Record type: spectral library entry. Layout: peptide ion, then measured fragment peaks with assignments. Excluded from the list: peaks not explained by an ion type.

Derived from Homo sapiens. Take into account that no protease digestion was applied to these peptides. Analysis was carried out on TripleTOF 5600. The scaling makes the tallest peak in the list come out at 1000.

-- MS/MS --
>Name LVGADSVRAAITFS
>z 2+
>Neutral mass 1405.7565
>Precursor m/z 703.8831
#Ion m/z|height|Annotation
1194.617|1000|y12+
1154.669|411|b12+
1066.555|119|y10+
1053.601|400|b11+
940.516|304|b10+
869.477|74|b9+
383.213|89|y7++
341.213|88|b4+
Reliability: 0.99

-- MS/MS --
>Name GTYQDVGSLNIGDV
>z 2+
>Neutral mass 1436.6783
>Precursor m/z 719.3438
#Ion m/z|height|Annotation
1262.577|235|y12-NH3+
1205.595|303|b12+
1148.543|553|b11+
1035.474|405|b10+
1017.453|230|b10-H2O+
921.421|168|b9+
903.415|390|b9-H2O+
873.455|166|y9+
808.348|325|b8+
790.341|162|b8-H2O+
774.403|858|y8+
756.379|226|y8-H2O+
703.313|218|b7-H2O+
699.362|362|y7-H2O+
664.285|1000|b6+
646.277|206|b6-H2O+
517.265|519|y5+
450.206|250|b4+
407.158|429|int. YQD
294.143|598|a3+
215.106|299|y2-H2O+
136.077|480|imm Y
Reliability: 0.99

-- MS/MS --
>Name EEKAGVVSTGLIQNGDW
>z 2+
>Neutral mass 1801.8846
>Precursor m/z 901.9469
#Ion m/z|height|Annotation
1416.717|372|y14+
1184.659|349|b12+
1090.503|339|y10+
1071.571|337|b11+
958.477|561|b10+
713.383|1000|b7+
695.379|653|b7-H2O+
619.248|598|y5+
614.308|743|b6+
596.309|576|b6-H2O+
586.322|340|a6+
497.235|894|b5-H2O+
491.179|633|y4+
440.212|972|b4-H2O+
377.149|498|y3+
320.127|472|y2+
Reliability: 0.99